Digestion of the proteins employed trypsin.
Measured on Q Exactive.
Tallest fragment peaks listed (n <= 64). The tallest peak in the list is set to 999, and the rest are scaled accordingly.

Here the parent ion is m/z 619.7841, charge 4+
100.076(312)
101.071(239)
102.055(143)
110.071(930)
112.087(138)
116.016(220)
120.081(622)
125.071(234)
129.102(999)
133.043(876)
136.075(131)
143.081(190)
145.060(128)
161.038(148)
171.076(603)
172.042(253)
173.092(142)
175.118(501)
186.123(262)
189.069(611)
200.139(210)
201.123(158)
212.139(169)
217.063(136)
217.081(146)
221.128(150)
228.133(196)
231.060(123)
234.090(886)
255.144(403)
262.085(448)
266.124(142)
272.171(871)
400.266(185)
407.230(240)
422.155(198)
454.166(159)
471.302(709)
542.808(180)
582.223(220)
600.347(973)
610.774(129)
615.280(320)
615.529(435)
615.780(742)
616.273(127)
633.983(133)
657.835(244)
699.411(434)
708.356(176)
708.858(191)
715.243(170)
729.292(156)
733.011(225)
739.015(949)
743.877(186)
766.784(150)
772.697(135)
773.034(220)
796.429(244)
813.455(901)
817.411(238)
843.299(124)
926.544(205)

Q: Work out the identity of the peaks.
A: 175.12 is y1 +R; 272.17 is y2 +P; 400.27 is y3 +K; 471.30 is y4 +A; 600.35 is y5 +E; 699.41 is y6 +V; 813.46 is y7 +N; 407.23 is y7++; 926.54 is y8 +L; 542.81 is y10++ +GT; 657.84 is y12++ +DD; 708.36 is y13++ +T; 743.88 is y14++ +A; 817.41 is y15++ +F; 739.02 is y21+++; 772.70 is y22+++ +T; 262.09 is b2 +C(+57.02)T; 715.24 is b7; 843.30 is b8 +Q; 422.16 is b8++; 255.14 is y2-NH3; 796.43 is y7-NH3; 766.78 is b15-H2O++; 133.04 is a1; 234.09 is a2; 615.28 is prec-H2O++++; 615.53 is prec-NH3++++; 145.06 is internal GS; 173.09 is internal AT; 200.14 is internal AK; 217.08 is internal TD; 228.13 is internal LN; 231.06 is internal DD; 266.12 is internal HQ; 101.07 is Q immonium; 102.06 is E immonium; 110.07 is H immonium; 112.09 is R-NH3 immonium; 120.08 is F immonium; 615.78 is prec-NH3++++ M+1; 708.86 is y13++ M+1; 773.03 is y22+++ M+1

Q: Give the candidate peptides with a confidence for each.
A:
#1 C(+57.02)TGSGDHQFATDDGTLNVEAKPR, 0.99

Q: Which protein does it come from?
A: UNC-52/Perlecan, putative (Bm8494, A0A4E9FES7), residues 1200 to 1222 (other genes whose proteins hold it: 1).

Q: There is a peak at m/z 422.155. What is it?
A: Peak at m/z 422.155, assigned b8++: the first 8 residues (CTGSGDHQ), charge 2+.

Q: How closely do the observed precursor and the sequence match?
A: Taking 619.7844 as the calculated m/z, the error equals -0.5 ppm.

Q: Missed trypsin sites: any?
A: No missed sites.